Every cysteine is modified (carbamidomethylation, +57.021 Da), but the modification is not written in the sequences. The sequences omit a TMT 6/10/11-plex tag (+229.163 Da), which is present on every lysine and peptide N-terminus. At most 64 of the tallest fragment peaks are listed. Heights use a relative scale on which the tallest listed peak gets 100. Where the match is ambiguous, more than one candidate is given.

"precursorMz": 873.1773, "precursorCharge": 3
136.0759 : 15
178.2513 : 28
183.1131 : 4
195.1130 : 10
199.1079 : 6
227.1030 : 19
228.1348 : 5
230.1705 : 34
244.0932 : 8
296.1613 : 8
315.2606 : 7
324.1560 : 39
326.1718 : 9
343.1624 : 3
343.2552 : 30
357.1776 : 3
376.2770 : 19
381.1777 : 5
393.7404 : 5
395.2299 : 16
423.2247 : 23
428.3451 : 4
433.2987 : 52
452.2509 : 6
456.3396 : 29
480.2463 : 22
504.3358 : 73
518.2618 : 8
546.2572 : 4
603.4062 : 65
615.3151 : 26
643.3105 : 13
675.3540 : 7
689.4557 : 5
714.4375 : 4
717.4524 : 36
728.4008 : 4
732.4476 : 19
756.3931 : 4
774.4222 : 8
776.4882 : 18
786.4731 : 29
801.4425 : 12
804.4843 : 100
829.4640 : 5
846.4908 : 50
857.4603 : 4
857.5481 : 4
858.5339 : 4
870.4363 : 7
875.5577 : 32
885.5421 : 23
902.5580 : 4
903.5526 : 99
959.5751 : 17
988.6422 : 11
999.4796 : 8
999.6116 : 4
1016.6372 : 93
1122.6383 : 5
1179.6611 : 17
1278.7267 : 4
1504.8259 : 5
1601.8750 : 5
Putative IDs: {"LIFNSVIPPEVGYINEVAGK": "99%"}
Explained intensity: 87%; Cleavages seen: 17 of 19; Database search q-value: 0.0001; Taxon: Desulfitobacterium hafniense; Residues whose order the peaks leave open: P9-E10, E16-V17
Matched peaks: immonium Y (136.0759) | int(PP) (195.1130) | int(PE-CO) (199.1079) | int(PE) (227.1030) | int(IN) (228.1348) | whole tag (230.1705) | int(NE) (244.0932) | a1 (315.2606) | int(PPE) (324.1560) | int(PEV) (326.1718) | int(NEV) (343.1624) | b1 (343.2552) | int(INE) (357.1776) | y1 (376.2770) | int(PPEV) (423.2247) | a2 (428.3451) | y2 (433.2987) | b2 (456.3396) | int(PPEVG) (480.2463) | y3 (504.3358) | int(PEVGY) (546.2572) | b3 (603.4062) | int(PPEVGY) (643.3105) | a4 (689.4557) | y5-H2O (714.4375) | b4 (717.4524) | y5 (732.4476) | a5 (776.4882) | b5-H2O (786.4731) | y13++ (801.4425) | b5 (804.4843) | y6-NH3 (829.4640) | y6 (846.4908) | a6 (875.5577) | b6-H2O (885.5421) | b6 (903.5526) | y7 (959.5751) | a7 (988.6422) | b7-NH3 (999.6116) | b7 (1016.6372) | y8 (1122.6383) | y9 (1179.6611) | y10 (1278.7267) | y12 (1504.8259) | y13 (1601.8750)

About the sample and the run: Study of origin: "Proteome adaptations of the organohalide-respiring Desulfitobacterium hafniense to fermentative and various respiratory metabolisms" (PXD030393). Species of origin: Desulfitobacterium hafniense DCB-2. Conditions of this sample: strain: DCB-2; material: cells; extract: OFF-Gel peptide fraction; fraction: 01. Digest: trypsin. MS/MS on Orbitrap Fusion Lumos, fragmentation by HCD.